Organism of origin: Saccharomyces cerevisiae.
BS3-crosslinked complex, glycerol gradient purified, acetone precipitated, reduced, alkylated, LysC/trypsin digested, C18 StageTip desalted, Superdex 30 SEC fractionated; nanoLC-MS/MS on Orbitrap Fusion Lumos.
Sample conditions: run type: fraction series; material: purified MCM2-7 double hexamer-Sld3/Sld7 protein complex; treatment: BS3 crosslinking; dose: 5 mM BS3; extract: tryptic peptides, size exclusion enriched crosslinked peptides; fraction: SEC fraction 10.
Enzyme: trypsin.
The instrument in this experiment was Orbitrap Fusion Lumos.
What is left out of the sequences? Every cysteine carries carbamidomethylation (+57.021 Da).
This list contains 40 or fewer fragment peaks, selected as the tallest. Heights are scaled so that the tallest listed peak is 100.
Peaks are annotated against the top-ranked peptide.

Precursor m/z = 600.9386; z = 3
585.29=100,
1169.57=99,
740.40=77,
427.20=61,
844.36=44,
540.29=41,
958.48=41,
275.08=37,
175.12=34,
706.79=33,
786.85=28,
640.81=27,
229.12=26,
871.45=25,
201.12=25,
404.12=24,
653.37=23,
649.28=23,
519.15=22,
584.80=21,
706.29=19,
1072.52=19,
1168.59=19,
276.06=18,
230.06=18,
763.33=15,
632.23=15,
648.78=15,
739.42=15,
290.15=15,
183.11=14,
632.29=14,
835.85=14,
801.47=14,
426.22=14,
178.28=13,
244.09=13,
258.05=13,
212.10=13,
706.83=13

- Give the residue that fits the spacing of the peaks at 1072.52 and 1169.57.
  The distance between the peaks is 97.05, which fits the residue mass of proline (P), 97.05.

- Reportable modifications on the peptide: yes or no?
  Yes, this peptide has deamidation on N14.

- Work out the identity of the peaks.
  175.12 → y(1)
201.12 → a(2)
212.10 → int PN
229.12 → b(2)
244.09 → int NE
275.08 → int CN
276.06 → int DC
290.15 → y(2)
404.12 → int CNE
427.20 → y(3)
519.15 → int DCNE
540.29 → y(4)
585.29 → y(10)^2
632.23 → b(5)
640.81 → y(11)-H2O^2
653.37 → y(5)
706.83 → y(12)^2
740.40 → y(6)
786.85 → y(13)^2
835.85 → y(14)-NH3^2
844.36 → y(14)^2
871.45 → y(7)
958.48 → y(8)
1072.52 → y(9)
1169.57 → y(10)

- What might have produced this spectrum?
  IDCNEPNSMSLIHN[Deamidated]R [0.99]

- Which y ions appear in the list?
  y1, y2, y3, y4, y5, y6, y7, y8, y9, y10, y12, y13 and y14.

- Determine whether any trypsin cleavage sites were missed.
  Zero missed sites.